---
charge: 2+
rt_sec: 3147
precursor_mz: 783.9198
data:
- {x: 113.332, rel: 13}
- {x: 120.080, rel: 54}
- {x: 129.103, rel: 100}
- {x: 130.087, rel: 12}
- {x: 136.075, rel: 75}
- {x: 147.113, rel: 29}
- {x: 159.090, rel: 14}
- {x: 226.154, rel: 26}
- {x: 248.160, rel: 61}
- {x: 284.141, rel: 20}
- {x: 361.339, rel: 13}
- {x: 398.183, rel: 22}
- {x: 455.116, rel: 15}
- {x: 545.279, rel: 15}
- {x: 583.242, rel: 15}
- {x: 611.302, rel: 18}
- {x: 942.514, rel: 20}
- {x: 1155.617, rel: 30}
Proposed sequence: KPWNVAFLAYETK
Assignment confidence: 90%
Precursor error: +0.5 ppm
Intensity explained: 78%
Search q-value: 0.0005
Protein: Complement component C9 (C9, Q62930)
Location: 193-205
Species: Rattus norvegicus
Observed mass: 1565.825 Da
Annotation: [(120.080, "imm. F"), (129.103, "y1-H2O"), (130.087, "y1-NH3"), (136.075, "imm. Y"), (147.113, "y1"), (159.090, "imm. W"), (226.154, "b2"), (248.160, "y2"), (284.141, "int. PW"), (398.183, "int. PWN"), (611.302, "y5")]

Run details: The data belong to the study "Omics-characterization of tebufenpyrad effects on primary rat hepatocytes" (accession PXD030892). Sample from Rattus norvegicus. Experimental condition: treatment: vehicle (DMSO); dose: 0 µM (1% DMSO); time: 24 h. Proteins were digested with trypsin. Data were collected on Q Exactive.